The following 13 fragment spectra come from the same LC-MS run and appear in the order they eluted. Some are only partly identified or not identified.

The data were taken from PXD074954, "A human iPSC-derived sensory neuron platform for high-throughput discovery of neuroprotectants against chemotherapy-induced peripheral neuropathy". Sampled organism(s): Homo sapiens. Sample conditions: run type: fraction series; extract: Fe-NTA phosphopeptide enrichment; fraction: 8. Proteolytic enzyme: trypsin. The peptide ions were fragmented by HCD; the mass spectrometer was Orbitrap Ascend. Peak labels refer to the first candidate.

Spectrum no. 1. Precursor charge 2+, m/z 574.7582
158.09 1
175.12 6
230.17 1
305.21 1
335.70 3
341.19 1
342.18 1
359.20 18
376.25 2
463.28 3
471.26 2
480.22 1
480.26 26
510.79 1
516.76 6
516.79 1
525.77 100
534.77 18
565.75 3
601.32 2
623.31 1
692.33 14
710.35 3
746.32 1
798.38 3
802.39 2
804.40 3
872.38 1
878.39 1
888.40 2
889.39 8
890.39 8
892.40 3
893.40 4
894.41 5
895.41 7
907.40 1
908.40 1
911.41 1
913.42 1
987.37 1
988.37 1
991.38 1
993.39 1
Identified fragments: y1 +R = 175.12; y3 +PS = 359.20; b1 +(+304.21)-A = 376.25; b2 +S = 463.28; b3 +C(+57.02) = 623.31; y1-NH3 = 158.09; y3-H2O = 341.19; y3-NH3 = 342.18; b4-H3PO4 = 692.33; precursor-H3PO4++ = 525.77; precursor-H2O++ = 565.75; tag ion = 305.21
Top hit: (+304.21)-ASC(+57.02)S(+79.97)PSR, probable
Backbone bonds with an ion: 5 of 6
Order taken from the database: P5-S6

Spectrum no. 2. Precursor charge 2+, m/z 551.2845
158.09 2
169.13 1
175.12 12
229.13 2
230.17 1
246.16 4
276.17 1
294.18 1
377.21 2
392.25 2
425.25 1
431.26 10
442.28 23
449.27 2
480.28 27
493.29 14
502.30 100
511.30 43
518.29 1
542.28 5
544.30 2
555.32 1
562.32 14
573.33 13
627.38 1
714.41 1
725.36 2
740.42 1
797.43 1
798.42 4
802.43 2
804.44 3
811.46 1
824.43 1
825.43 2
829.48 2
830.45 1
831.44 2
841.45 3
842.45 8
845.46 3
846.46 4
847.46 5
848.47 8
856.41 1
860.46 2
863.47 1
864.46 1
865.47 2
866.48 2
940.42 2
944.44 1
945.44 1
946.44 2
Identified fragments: y1 +R = 175.12; y2 +A = 246.16; y4 +PV = 442.28; b1 +(+304.21)-S = 392.25; b2 +T = 493.29; b5 +S(+79.97)PV = 856.41; y1-NH3 = 158.09; y2-NH3 = 229.13; y4-NH3 = 425.25; y5-H3PO4 = 511.30; b3-H3PO4 = 562.32; b6-H3PO4 = 829.48; precursor-H3PO4++ = 502.30; precursor-H2O++ = 542.28
Top hit: (+304.21)-STS(+79.97)PVAR, probable
Backbone bonds with an ion: 5 of 6
Order taken from the database: P4-V5

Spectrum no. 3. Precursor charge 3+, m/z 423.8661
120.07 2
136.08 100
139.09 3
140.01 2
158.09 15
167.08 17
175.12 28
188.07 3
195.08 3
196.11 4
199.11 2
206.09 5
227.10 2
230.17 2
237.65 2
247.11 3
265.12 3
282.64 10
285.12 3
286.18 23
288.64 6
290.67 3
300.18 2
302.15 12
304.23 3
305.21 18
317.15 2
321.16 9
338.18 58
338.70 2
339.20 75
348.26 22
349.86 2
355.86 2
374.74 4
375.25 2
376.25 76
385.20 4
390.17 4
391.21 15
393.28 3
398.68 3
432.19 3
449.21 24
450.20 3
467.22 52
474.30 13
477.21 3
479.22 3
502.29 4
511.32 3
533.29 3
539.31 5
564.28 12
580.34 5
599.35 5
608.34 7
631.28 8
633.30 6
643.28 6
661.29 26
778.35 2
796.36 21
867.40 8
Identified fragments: y1 +R = 175.12; y2 +Y = 338.18; y3 +E = 467.22; y4 +P = 564.28; y4++ = 282.64; b1 +(+304.21)-A = 376.25; b2 +Y = 539.31; y1-NH3 = 158.09; y2-NH3 = 321.16; y3-H2O = 449.21; y3-NH3 = 450.20; y5-H3PO4 = 633.30; y5-H3PO4++ = 317.15; y6-H3PO4 = 796.36; y6-H3PO4++ = 398.68; b3-H3PO4 = 608.34; a1 = 348.26; a2 = 511.32; precursor-H3PO4+++ = 391.21; PE-CO internal = 199.11; PE internal = 227.10; immonium Y = 136.08; tag ion = 305.21
Top hit: (+304.21)-AYS(+79.97)PEYR, secure
Backbone bonds with an ion: 6 of 6
Order taken from the database: none

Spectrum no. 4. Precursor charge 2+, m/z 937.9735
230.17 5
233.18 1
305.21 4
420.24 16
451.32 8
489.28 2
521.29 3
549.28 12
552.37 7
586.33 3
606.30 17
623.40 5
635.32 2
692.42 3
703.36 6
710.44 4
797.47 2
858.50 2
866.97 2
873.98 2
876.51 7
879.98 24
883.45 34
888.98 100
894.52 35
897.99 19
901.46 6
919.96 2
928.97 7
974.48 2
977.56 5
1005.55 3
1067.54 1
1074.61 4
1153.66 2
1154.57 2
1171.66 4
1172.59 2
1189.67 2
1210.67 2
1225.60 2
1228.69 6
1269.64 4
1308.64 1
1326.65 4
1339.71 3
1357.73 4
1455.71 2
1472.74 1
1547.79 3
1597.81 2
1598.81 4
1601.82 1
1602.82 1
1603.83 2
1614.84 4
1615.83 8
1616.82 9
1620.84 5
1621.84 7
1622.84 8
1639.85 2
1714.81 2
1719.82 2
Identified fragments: y1 +K(+304.21) = 451.32; y2 +T = 552.37; y3 +A = 623.40; y4 +S = 710.44; y5 +S = 797.47; y6 +P = 894.52; y8 +PT(+79.97) = 1172.59; y9 +P = 1269.64; y9++ = 635.32; y10 +G = 1326.65; y11 +E = 1455.71; b1 +(+304.21)-D = 420.24; b2 +E = 549.28; b3 +G = 606.30; b4 +P = 703.36; y4-H2O = 692.42; y6-H2O = 876.51; y7-H3PO4 = 977.56; y7-H3PO4++ = 489.28; y8-H3PO4 = 1074.61; y9-H3PO4 = 1171.66; y9-H3PO4++ = 586.33; y10-H3PO4 = 1228.69; y10-H2O = 1308.64; y11-H3PO4 = 1357.73; b6-H3PO4 = 883.45; b8-H3PO4 = 1067.54; b9-H3PO4 = 1154.57; b10-H3PO4 = 1225.60; a2 = 521.29; precursor-H3PO4++ = 888.98; precursor-H2O++ = 928.97; tag ion = 305.21
Top hit: (+304.21)-DEGPPT(+79.97)PSSATK(+304.21), favoured or (+304.21)-DEGPPTPS(+79.97)SATK(+304.21), outside chance

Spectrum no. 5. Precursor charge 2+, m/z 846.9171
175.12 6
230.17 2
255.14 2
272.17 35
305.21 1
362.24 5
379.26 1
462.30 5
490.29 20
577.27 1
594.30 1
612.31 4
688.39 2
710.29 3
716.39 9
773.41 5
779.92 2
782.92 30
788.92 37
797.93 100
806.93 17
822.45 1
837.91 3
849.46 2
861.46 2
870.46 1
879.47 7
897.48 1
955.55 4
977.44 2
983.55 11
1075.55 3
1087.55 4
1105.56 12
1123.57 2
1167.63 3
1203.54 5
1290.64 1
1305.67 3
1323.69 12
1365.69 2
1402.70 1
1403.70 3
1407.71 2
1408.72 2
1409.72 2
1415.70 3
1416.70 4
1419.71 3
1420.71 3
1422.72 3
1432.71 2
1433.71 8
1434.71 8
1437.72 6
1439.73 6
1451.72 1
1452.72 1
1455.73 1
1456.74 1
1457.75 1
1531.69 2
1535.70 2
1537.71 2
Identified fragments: y1 +R = 175.12; y2 +P = 272.17; y6 = 710.29; y9 +GPL = 977.44; y11 +PE = 1203.54; b1 +(+304.21)-G = 362.24; b2 +Q = 490.29; b4 +PE = 716.39; b5 +G = 773.41; b6 +P = 870.46; b7 +L = 983.55; b9 +PS = 1167.63; y2-NH3 = 255.14; y6-H3PO4 = 612.31; y8-H3PO4 = 822.45; y9-H3PO4 = 879.47; y11-H3PO4 = 1105.56; b11-H3PO4 = 1323.69; a2 = 462.30; a4 = 688.39; a7 = 955.55; precursor-H3PO4++ = 797.93; precursor-H2O++ = 837.91; tag ion = 305.21
Top hit: (+304.21)-GQPEGPLPSSS(+79.97)PR, probable or (+304.21)-GQPEGPLPSS(+79.97)SPR, outside chance
Backbone bonds with an ion: 9 of 12
Order taken from the database: P3-E4, P8-S9, S10-S11

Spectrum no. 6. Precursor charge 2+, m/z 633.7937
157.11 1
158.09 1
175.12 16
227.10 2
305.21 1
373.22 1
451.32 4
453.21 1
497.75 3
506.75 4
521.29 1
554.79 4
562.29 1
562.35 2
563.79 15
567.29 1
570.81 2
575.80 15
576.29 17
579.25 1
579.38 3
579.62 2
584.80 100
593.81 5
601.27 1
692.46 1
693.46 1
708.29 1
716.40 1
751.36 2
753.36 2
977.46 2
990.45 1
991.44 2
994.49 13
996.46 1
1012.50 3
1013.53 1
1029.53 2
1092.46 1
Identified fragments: y1 +R = 175.12; y3 +YD = 453.21; b6 = 1092.46; y1-H2O = 157.11; y1-NH3 = 158.09; y5-H3PO4 = 579.25; y6-H3PO4 = 708.29; b4-H3PO4 = 716.40; b6-H3PO4 = 994.49; b6-H3PO4++ = 497.75; precursor-H3PO4++ = 584.80; tag ion = 305.21
Top hit: (+304.21)-REGS(+79.97)YDR, favoured

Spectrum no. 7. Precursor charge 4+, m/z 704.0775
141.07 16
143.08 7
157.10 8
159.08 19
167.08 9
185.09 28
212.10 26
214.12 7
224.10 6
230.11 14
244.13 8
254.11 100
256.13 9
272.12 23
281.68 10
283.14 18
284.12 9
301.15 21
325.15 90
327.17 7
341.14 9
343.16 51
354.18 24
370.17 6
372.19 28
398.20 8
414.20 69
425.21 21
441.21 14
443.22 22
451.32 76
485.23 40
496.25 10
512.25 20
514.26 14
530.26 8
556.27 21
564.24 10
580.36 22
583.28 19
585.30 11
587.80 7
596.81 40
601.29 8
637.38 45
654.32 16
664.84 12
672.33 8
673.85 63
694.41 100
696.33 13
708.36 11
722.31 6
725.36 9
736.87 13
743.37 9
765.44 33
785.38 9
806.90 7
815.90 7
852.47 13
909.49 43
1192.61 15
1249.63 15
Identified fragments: y1 +K(+304.21) = 451.32; y2 +E = 580.36; y3 +G = 637.38; y4 +G = 694.41; y5 +A = 765.44; y6 +S = 852.47; y7 +G = 909.49; y10 +PGE = 1192.61; y10++ = 596.81; y11 +G = 1249.63; y12++ +P = 673.85; b2 +(+42.01)-AA = 185.09; b3 +S = 272.12; b4 +A = 343.16; b5 +A = 414.20; b6 +A = 485.23; b7 +A = 556.27; b10 +SAA = 785.38; y2-H2O++ = 281.68; y10-H2O++ = 587.80; y12-H2O++ = 664.84; y13-H3PO4++ = 708.36; y14-H3PO4++ = 736.87; y16-H3PO4++ = 815.90; b2-H2O = 167.08; b3-H2O = 254.11; b4-H2O = 325.15; b9-H2O = 696.33; a2 = 157.10; a3 = 244.13; AS-H2O internal = 141.07; AA internal = 143.08; AS internal = 159.08; GPG internal = 212.10; AAA internal = 214.12; ASA internal = 230.11; PGE internal = 284.12; ASAA internal = 301.15; GPGE internal = 341.14
Top hit: (+42.01)-AASAAAASAAAASAASGS(+79.97)PGPGEGSAGGEK(+304.21), probable
Backbone bonds with an ion: 17 of 29
Order taken from the database: A1-A2, S8-A10, A11-S18, P21-E23

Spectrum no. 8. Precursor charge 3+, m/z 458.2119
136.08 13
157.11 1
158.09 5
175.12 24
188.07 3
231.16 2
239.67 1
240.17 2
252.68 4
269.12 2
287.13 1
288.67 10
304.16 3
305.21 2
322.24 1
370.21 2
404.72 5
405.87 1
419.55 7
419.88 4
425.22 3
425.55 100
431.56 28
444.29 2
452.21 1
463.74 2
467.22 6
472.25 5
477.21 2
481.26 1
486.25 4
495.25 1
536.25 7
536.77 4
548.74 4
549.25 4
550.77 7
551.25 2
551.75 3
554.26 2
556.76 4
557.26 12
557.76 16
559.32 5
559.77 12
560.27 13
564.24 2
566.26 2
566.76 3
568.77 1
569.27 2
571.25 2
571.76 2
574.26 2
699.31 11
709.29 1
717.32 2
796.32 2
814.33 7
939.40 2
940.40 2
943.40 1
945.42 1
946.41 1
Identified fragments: y1 +R = 175.12; y2 +E = 304.16; y3 +Y = 467.22; b1++ +(+304.21)-R = 231.16; b2++ +D = 288.67; b3++ +Y = 370.21; y1-H2O = 157.11; y1-NH3 = 158.09; y2-NH3 = 287.13; y4-H3PO4 = 536.25; y5-H3PO4 = 699.31; y6-H3PO4 = 814.33; b2-NH3 = 559.32; b4-H3PO4++ = 404.72; b5-H3PO4++ = 486.25; b6-H3PO4++ = 550.77; precursor-H3PO4+++ = 425.55; precursor-H2O+++ = 452.21; immonium Y = 136.08; tag ion = 305.21
Top hit: (+304.21)-RDYS(+79.97)YER, secure
Backbone bonds with an ion: 6 of 6
Order taken from the database: none

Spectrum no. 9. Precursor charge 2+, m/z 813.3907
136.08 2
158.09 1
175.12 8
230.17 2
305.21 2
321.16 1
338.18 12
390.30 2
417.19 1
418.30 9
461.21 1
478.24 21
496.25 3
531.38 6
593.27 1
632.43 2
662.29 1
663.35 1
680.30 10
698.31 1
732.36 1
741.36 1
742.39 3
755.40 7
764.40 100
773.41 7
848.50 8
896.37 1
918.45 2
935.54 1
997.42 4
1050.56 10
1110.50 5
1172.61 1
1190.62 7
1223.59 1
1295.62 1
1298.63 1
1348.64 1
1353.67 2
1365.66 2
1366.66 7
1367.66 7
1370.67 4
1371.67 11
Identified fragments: y1 +R = 175.12; y2 +Y = 338.18; b1 +(+304.21)-L = 418.30; b2 +I = 531.38; b3 +T = 632.43; b5 +TD = 848.50; b6 +S = 935.54; b7 +D = 1050.56; y1-NH3 = 158.09; y2-NH3 = 321.16; y4-H3PO4 = 478.24; y5-H3PO4 = 593.27; y6-H3PO4 = 680.30; y8-H3PO4 = 896.37; y9-H3PO4 = 997.42; y10-H3PO4 = 1110.50; b9-H3PO4 = 1190.62; a1 = 390.30; precursor-H3PO4++ = 764.40; immonium Y = 136.08; tag ion = 305.21
Top hit: (+304.21)-LITTDSDGT(+79.97)YR, secure
Backbone bonds with an ion: 8 of 10
Order taken from the database: T4-D5, G8-T9

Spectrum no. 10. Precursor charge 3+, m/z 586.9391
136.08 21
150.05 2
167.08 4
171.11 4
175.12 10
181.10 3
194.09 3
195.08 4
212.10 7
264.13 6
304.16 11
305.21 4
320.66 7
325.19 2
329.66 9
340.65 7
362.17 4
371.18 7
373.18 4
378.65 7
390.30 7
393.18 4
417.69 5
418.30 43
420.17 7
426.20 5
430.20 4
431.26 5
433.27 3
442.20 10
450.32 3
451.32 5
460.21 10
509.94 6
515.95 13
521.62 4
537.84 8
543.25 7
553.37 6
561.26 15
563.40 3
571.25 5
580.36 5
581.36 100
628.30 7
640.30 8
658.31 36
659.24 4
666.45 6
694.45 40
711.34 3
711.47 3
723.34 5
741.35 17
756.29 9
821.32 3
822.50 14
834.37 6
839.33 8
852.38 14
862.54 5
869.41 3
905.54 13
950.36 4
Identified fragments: y1 +R = 175.12; y2 +E = 304.16; y5 +TSS(+79.97) = 659.24; y6 +P = 756.29; y6++ = 378.65; b1 +(+304.21)-L = 418.30; b2 +Y = 581.36; b3 +L = 694.45; b4 +Q = 822.50; y3-H3PO4 = 373.18; y4-H3PO4 = 460.21; y5-H3PO4 = 561.26; y6-H3PO4 = 658.31; y6-H3PO4++ = 329.66; y7-H3PO4 = 839.33; y7-H3PO4++ = 420.17; b5-H3PO4 = 905.54; a1 = 390.30; a2 = 553.37; a3 = 666.45; immonium Y = 136.08; tag ion = 305.21
Top hit: (+304.21)-LYLQT(+79.97)PTSS(+79.97)ER, probable or (+304.21)-LYLQT(+79.97)PTS(+79.97)SER, outside chance
Backbone bonds with an ion: 8 of 10
Order taken from the database: T7-S9

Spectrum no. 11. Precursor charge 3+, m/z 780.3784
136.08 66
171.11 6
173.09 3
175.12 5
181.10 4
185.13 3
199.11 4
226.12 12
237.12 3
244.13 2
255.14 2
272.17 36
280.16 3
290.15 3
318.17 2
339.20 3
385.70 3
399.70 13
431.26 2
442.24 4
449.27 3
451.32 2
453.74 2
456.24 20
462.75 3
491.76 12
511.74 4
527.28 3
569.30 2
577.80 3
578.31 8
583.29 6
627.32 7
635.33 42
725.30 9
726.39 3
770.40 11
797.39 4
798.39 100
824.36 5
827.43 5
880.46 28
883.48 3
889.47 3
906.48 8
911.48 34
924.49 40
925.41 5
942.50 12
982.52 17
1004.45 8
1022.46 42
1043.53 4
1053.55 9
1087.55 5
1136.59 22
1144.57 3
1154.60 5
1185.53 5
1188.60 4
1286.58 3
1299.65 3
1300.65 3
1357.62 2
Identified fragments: y1 +R = 175.12; y2 +P = 272.17; y6 = 725.30; y7 +V = 824.36; y8 +T = 925.41; y9 +P = 1022.46; y9++ = 511.74; y10 +Y = 1185.53; y11 +T = 1286.58; y12 +A = 1357.62; b2 +(+304.21)-GS = 449.27; b3 +E = 578.31; b4 +G = 635.33; b5 +Y = 798.39; b6 +L = 911.48; b7 +A = 982.52; b8 +A = 1053.55; b9 +T = 1154.60; y2-NH3 = 255.14; y4-H3PO4 = 442.24; y6-H3PO4 = 627.32; y7-H3PO4 = 726.39; y8-H3PO4 = 827.43; y9-H3PO4 = 924.49; y9-H2O = 1004.45; y9-H3PO4++ = 462.75; y10-H3PO4 = 1087.55; y11-H3PO4 = 1188.60; b2-H2O = 431.26; b9-H2O = 1136.59; b10-H2O = 1299.65; a5 = 770.40; a6 = 883.48; PT-CO internal = 171.11; AT internal = 173.09; PT-H2O internal = 181.10; LA internal = 185.13; PT internal = 199.11; AAT-H2O internal = 226.12; AAT internal = 244.13; immonium Y = 136.08; b10-H2O isotope = 1300.65
Top hit: (+304.21)-GSEGYLAATYPTVGQTS(+79.97)PR, probable
Backbone bonds with an ion: 14 of 18
Order taken from the database: G1-S2, G14-S17

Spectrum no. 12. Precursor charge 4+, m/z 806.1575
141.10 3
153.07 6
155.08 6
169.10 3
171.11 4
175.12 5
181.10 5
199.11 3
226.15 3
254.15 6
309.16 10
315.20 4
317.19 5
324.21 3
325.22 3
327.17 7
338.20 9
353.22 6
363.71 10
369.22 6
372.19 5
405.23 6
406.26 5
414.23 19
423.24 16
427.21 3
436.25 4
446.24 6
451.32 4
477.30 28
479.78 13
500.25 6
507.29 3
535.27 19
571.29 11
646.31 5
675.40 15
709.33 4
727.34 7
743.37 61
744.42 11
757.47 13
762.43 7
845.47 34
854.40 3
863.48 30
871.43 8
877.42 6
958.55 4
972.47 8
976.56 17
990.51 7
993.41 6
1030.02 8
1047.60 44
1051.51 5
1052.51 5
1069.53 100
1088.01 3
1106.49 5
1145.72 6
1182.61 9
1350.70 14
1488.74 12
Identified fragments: y1 +R = 175.12; y3 +AA = 317.19; y4 +E = 446.24; y6 +AE = 646.31; y7 +P = 743.37; y7++ = 372.19; y8 +Q = 871.43; y9 +T = 972.47; y10 +P = 1069.53; y10++ = 535.27; y11 +L = 1182.61; y13 +PA = 1350.70; y21++ = 1088.01; b1 +(+304.21)-T = 406.26; b2 +A = 477.30; b4 +PT = 675.40; b5 +S = 762.43; b6 +T = 863.48; b7 +I = 976.56; b8 +A = 1047.60; y8-NH3 = 854.40; y8-H2O++ = 427.21; y10-H2O = 1051.51; y10-NH3 = 1052.51; b5-H2O = 744.42; b6-H2O = 845.47; b7-H2O = 958.55; AP-CO internal = 141.10; PG internal = 155.08; AP internal = 169.10; PT-CO internal = 171.11; PT-H2O internal = 181.10; PT internal = 199.11; PGV internal = 254.15; PTQ-H2O internal = 309.16; PTQ internal = 327.17; PGVV internal = 353.22; PGVVM(+15.99) internal = 500.25; PGVVM(+15.99)A internal = 571.29
Top hit: (+304.21)-TAPTSTIAPGVVM(+15.99)ASS(+79.97)PALPTQPAEEAAR, favoured or (+304.21)-TAPTSTIAPGVVM(+15.99)AS(+79.97)SPALPTQPAEEAAR, outside chance

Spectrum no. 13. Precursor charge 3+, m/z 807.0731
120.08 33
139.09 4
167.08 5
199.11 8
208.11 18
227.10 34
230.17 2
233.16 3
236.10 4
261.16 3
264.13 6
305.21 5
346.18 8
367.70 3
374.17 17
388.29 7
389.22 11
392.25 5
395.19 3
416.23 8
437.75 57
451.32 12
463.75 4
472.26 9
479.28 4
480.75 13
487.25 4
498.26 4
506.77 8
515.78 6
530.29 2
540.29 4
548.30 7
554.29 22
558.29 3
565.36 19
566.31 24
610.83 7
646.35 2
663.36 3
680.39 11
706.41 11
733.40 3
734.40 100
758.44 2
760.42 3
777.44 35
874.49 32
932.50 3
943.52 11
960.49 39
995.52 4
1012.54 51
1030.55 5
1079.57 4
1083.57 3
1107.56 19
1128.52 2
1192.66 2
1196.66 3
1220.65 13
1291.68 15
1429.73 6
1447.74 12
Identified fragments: y1 +K(+304.21) = 451.32; y2 +N = 565.36; y3 +D = 680.39; y4 +P = 777.44; y4++ = 389.22; y5 +P = 874.49; y5++ = 437.75; y7 +SS(+79.97) = 1128.52; b1 +(+304.21)-S = 392.25; b2 +S = 479.28; b3 +S = 566.31; b4 +P = 663.36; b5 +A = 734.40; b7 +PE = 960.49; b8 +F = 1107.56; b9 +L = 1220.65; b10 +A = 1291.68; y4-NH3 = 760.42; y6-H3PO4 = 943.52; y6-H3PO4++ = 472.26; y7-H3PO4 = 1030.55; y7-H3PO4++ = 515.78; b3-H2O = 548.30; b12-H3PO4 = 1447.74; a5 = 706.41; a7 = 932.50; a8 = 1079.57; a9 = 1192.66; PE-CO internal = 199.11; PE internal = 227.10; FL-CO internal = 233.16; FL internal = 261.16; PEF internal = 374.17; PAPE internal = 395.19; PEFL internal = 487.25; PEFLA internal = 558.29; immonium F = 120.08; tag ion = 305.21
Top hit: (+304.21)-SSSPAPEFLASS(+79.97)PPDNK(+304.21), secure
Backbone bonds with an ion: 14 of 16
Order taken from the database: P6-E7, S11-S12